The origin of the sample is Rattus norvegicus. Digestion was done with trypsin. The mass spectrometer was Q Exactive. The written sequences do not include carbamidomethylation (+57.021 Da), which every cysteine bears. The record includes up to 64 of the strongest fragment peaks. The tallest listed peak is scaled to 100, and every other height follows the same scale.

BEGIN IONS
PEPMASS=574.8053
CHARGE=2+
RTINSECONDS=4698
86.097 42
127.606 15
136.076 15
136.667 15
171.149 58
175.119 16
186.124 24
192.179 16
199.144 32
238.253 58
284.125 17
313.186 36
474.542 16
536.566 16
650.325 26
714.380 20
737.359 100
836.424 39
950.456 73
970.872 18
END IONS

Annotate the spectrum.
Imm-L/I 86.097 | a2 171.149 | y1 175.119 | b2 199.144 | b3 313.186 | y6 650.325 | y7 737.359 | y8 836.424 | y9 950.456

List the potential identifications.
VVNVSSGMSLR, 0.90

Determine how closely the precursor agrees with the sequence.
Referenced to the computed m/z of 574.8082, the error is -5.1 ppm.

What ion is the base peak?
The annotation at m/z 737.359 is y7, which stands for the last 7 residues (SSGMSLR), charge 1+.

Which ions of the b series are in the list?
b2 and b3.